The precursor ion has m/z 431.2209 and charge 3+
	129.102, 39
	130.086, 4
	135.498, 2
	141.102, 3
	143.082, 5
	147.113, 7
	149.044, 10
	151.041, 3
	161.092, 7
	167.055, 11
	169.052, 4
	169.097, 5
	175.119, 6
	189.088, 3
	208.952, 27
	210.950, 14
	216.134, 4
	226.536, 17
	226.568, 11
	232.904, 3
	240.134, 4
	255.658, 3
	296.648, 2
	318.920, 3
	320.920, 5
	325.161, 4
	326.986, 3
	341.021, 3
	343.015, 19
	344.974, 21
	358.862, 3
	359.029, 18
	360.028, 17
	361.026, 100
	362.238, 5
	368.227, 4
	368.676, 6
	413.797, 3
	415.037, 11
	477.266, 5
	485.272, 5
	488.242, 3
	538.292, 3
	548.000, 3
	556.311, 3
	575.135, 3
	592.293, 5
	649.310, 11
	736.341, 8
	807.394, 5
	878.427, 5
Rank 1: STKPAASGDDSKK
Probability: 99%
Also possible: none in contention
Theoretical neutral mass: 1290.6416 Da
Precursor error: -0.5 ppm
Backbone bonds with an ion: 10 of 12
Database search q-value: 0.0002
From protein: Histone H2B (FOMPIDRAFT_1029428, S8EBT4)
Protein positions: 33-45
Precursor neutral mass: 1290.641 Da
Ion assignments: y1-H2O 129.10, y1-NH3 130.09, y1 147.11, a2 161.09, b2 189.09, y5++ 296.65, y6++ 325.16, y3 362.24, y7++ 368.68, y4 477.27, b5 485.27, y10++ 488.24, b6-H2O 538.29, b6 556.31, y5 592.29, y6 649.31, y7 736.34, y8 807.39, y9 878.43

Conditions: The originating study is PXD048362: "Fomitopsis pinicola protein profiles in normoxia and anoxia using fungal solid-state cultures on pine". This one is from Fomitopsis pinicola. Protease: trypsin. Run on Orbitrap Exploris 480.